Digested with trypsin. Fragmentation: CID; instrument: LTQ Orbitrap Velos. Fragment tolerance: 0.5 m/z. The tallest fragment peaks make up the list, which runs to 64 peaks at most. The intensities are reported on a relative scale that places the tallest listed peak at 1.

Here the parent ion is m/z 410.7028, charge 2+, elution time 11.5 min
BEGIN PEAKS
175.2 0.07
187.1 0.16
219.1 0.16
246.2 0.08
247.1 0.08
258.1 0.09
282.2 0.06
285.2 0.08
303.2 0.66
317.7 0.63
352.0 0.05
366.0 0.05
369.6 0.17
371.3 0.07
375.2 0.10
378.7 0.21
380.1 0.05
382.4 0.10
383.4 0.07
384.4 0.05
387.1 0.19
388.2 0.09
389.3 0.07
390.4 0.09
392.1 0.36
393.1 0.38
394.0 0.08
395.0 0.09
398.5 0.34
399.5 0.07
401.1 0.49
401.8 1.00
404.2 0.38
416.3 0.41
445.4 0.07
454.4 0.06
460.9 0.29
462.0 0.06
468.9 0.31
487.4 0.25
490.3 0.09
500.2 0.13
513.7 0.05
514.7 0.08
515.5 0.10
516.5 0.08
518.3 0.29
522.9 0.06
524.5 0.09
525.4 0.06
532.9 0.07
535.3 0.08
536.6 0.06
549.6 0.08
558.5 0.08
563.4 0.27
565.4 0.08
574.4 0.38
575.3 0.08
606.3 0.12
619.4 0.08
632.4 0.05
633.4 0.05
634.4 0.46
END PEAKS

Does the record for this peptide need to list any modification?
Yes, the peptide carries oxidation on M4.

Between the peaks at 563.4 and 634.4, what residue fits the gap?
The gap equals 71.0 and corresponds to alanine (A), which has a residue mass of 71.0.

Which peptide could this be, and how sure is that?
ADAM(+15.99)IGAR 99%

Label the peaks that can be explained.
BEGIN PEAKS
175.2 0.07 y(1)
187.1 0.16 b(2)
219.1 0.16 unassigned
246.2 0.08 y(2)
247.1 0.08 unassigned
258.1 0.09 b(3)
282.2 0.06 y(5) 2+
285.2 0.08 y(3)-H2O
303.2 0.66 y(3)
317.7 0.63 y(6) 2+
352.0 0.05 unassigned
366.0 0.05 unassigned
369.6 0.17 unassigned
371.3 0.07 unassigned
375.2 0.10 y(7) 2+
378.7 0.21 unassigned
380.1 0.05 unassigned
382.4 0.10 unassigned
383.4 0.07 unassigned
384.4 0.05 unassigned
387.1 0.19 b(4)-H2O
388.2 0.09 unassigned
389.3 0.07 unassigned
390.4 0.09 unassigned
392.1 0.36 unassigned
393.1 0.38 unassigned
394.0 0.08 unassigned
395.0 0.09 unassigned
398.5 0.34 unassigned
399.5 0.07 unassigned
401.1 0.49 unassigned
401.8 1.00 parent-H2O 2+
404.2 0.38 unassigned
416.3 0.41 y(4)
445.4 0.07 unassigned
454.4 0.06 unassigned
460.9 0.29 unassigned
462.0 0.06 unassigned
468.9 0.31 unassigned
487.4 0.25 unassigned
490.3 0.09 a(5)
500.2 0.13 b(5)-H2O
513.7 0.05 unassigned
514.7 0.08 unassigned
515.5 0.10 unassigned
516.5 0.08 unassigned
518.3 0.29 b(5)
522.9 0.06 unassigned
524.5 0.09 unassigned
525.4 0.06 unassigned
532.9 0.07 unassigned
535.3 0.08 unassigned
536.6 0.06 unassigned
549.6 0.08 unassigned
558.5 0.08 unassigned
563.4 0.27 y(5)
565.4 0.08 unassigned
574.4 0.38 unassigned
575.3 0.08 unassigned
606.3 0.12 unassigned
619.4 0.08 unassigned
632.4 0.05 unassigned
633.4 0.05 unassigned
634.4 0.46 y(6)
END PEAKS

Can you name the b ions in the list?
b2, b3 and b5.

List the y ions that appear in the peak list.
y1, y2, y3, y4, y5, y6 and y7.